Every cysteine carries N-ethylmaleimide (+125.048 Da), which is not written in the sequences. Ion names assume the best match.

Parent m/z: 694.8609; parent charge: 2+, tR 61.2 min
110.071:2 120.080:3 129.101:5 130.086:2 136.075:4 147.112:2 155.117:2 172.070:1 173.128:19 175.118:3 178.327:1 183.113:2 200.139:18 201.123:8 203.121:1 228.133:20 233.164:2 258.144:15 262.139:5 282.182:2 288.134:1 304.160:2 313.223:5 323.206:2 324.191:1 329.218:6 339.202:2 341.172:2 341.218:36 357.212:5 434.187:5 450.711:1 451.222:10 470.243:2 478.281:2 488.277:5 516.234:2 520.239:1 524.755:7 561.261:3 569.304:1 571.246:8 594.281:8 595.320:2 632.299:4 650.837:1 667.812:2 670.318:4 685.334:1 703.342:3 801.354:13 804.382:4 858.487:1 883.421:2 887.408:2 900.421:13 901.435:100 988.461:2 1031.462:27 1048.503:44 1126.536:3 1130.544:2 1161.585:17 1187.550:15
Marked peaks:
  175.118 y1
  304.160 y2
  561.261 y5
  632.299 y6
  703.342 y7
  804.382 y8
  901.435 y9
  451.222 y9(2+)
  1048.503 y10
  524.755 y10(2+)
  1161.585 y11
  228.133 b2
  341.218 b3
  883.421 y9-H2O
  323.206 b3-H2O
  324.191 b3-NH3
  200.139 a2
  313.223 a3
  120.080 immonium F
Candidate sequences:
1. NLLFPTAAGAEER | 0.99
Modified residues: none
Formula: C61H97N17O20
Precursor error: -1.7 ppm
Intensity explained: 57%
Bonds covered: 9 of 12
Order not fixed by the main ion series: N1-L2, G9-E11

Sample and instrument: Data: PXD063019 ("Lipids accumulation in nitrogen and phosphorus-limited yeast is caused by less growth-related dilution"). The study's record names Yarrowia lipolytica and Rhodotorula toruloides. Recorded for this sample: strain: IFO0880; material: cells; method: label-free data-dependent acquisition, Orbitrap Fusion Lumos. Enzyme used for proteolysis: trypsin. Ions fragmented via HCD.